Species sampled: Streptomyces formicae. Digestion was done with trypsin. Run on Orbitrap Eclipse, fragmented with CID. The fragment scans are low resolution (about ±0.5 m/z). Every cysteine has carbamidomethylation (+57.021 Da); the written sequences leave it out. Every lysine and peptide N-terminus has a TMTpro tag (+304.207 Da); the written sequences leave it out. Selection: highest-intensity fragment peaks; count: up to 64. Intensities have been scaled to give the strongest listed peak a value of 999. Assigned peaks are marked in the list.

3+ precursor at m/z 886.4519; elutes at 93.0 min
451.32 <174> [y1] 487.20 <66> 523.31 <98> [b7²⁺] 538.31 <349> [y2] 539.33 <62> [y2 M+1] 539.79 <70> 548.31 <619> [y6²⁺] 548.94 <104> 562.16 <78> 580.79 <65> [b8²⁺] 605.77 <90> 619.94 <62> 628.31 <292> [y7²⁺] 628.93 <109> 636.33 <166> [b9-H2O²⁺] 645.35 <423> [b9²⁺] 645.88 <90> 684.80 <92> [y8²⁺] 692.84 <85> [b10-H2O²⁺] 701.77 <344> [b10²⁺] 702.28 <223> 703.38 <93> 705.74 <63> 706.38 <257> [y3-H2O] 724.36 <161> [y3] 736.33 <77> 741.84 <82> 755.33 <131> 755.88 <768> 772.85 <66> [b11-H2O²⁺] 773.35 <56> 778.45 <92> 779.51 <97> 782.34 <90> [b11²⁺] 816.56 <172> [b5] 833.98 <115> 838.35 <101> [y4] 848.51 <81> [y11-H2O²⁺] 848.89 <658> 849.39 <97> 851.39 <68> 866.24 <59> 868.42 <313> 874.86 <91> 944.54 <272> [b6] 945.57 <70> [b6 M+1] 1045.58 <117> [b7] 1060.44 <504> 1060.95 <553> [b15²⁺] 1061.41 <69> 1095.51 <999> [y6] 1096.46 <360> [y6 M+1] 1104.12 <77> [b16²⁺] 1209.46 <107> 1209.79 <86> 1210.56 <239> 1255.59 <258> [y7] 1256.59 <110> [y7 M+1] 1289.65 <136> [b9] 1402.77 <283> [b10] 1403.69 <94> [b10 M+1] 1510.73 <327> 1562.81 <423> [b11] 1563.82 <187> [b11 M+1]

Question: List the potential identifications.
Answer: VLDALQTDELCPCNWSK
Match confidence: strong

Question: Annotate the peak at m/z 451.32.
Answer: Ion y1 is the peak at m/z 451.32: the last residue (K), charge 1+.

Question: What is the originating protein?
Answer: Alkyl hydroperoxide reductase C (KY5_5158c, A0A291QF84), residues 154 to 170.